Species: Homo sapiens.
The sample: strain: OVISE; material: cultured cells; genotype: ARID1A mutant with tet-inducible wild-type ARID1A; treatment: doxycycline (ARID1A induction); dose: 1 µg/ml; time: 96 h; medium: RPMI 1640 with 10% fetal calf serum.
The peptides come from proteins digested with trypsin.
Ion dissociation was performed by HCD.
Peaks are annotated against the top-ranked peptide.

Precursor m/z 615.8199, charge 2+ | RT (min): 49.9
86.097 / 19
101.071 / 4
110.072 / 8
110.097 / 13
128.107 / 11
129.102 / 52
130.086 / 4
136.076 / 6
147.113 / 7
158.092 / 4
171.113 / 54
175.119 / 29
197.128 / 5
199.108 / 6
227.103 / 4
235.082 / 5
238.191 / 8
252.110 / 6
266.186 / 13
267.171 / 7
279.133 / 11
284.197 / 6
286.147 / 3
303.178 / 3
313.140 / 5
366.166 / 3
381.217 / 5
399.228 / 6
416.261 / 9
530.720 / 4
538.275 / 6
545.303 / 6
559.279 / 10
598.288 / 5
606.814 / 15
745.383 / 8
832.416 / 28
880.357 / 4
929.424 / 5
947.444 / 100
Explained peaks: 175.119 is y1 +R, 303.178 is y2 +Q, 416.261 is y3 +L, 545.303 is y4 +E, 745.383 is y6 +EA, 832.416 is y7 +S, 947.444 is y8 +D, 538.275 is y9²⁺ +K, 284.197 is b2 +(ac)-LK, 399.228 is b3 +D, 158.092 is y1-NH3, 286.147 is y2-NH3, 929.424 is y8-H2O, 266.186 is b2-H2O, 267.171 is b2-NH3, 381.217 is b3-H2O, 128.107 is a1, 606.814 is prec-H2O²⁺, 86.097 is imm L/I, 101.071 is imm Q
Call: (ac)-LKDSEAELQR, probability 0.99
PTMs: acetylation on the N-terminus
Protein match: Septin-7 (SEPTIN7, Q16181)
Taxon: Homo sapiens
Order not fixed by the main ion series: E5-A6